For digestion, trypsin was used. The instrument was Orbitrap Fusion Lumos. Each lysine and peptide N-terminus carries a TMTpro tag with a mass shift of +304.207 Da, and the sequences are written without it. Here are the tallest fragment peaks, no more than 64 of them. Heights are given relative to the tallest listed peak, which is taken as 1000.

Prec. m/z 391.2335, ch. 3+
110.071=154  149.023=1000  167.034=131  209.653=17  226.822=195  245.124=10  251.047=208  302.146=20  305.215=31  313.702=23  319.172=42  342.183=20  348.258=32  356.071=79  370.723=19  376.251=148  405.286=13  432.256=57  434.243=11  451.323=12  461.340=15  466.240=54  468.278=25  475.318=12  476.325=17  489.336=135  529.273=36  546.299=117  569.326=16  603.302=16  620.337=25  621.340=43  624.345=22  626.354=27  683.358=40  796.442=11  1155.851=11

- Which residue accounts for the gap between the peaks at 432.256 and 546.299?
  The residue matching the gap of 114.043 is asparagine (N), residue mass 114.043.

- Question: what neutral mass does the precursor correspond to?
  Taking the proton mass 1.00728 off the m/z and then multiplying by 3 gives 1170.679 Da.

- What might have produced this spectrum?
  1. AIHNLSGR (99%)

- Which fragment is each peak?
  H immonium (110.071) | y(3)-NH3 (302.146) | intact tag (305.215) | b(3)^2+ (313.702) | y(3) (319.172) | y(6)^2+ (342.183) | a(1) (348.258) | b(4)^2+ (370.723) | b(1) (376.251) | y(4) (432.256) | a(2) (461.340) | b(2) (489.336) | y(5)-NH3 (529.273) | y(5) (546.299) | y(6) (683.358) | y(7) (796.442)

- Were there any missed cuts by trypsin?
  Missed sites: 0.

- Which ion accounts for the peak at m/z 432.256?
  The peak at m/z 432.256 belongs to y(4), i.e. the last 4 residues (LSGR), charge 1+.